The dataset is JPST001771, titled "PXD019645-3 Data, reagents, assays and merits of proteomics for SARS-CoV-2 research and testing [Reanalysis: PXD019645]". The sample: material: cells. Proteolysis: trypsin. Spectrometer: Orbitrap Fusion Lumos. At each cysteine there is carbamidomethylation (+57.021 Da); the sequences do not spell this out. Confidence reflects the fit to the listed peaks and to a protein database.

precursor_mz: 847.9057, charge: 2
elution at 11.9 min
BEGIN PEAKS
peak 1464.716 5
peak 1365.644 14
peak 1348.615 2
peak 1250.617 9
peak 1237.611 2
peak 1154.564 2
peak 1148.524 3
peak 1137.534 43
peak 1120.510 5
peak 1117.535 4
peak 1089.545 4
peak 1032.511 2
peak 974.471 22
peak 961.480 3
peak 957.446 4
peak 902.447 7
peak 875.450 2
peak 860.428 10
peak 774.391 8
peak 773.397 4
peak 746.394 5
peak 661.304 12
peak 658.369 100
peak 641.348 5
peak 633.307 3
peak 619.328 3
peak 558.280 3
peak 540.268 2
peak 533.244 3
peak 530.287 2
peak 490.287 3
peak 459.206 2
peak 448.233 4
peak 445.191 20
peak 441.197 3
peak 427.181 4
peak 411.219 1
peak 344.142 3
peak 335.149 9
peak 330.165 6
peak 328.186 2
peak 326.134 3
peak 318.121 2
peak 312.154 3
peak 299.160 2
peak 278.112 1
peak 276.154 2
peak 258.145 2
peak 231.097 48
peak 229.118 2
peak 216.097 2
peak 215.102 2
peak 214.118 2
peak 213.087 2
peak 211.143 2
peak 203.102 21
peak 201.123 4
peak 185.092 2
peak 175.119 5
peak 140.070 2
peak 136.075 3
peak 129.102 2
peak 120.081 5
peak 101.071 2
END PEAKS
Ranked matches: {"TEVDIYNSDPLICR": "99%"}
Modifications: only the fixed ones | Chemical formula: C72H115N19O26S | Calculated mass: 1693.7981 Da | Precursor error: -0.8 ppm | Intensity explained: 80% | Cleavages seen: 11 of 13 | Observed mass: 1693.797 Da
Peak annotations:
658.369,y5+
231.097,b2+
1137.534,y9+
974.471,y8+
203.102,a2+
445.191,b4+
1365.644,y11+
860.428,y7+
335.149,y2+
1250.617,y10+
330.165,b3+
641.348,y5-NH3+
1120.510,y9-NH3+
175.119,y1+
1464.716,y12+
427.181,b4-H2O+
201.123,int EV-CO
448.233,y3+
773.397,y6+
957.446,y8-NH3+
326.134,int EVD-H2O
312.154,b3-H2O+
136.075,immonium Y
558.280,b5+
344.142,int EVD
215.102,int VD
318.121,y2-NH3+
229.118,int EV
328.186,int VDI
213.087,b2-H2O+
540.268,b5-H2O+
1348.615,y11-NH3+
211.143,int PL
278.112,int YN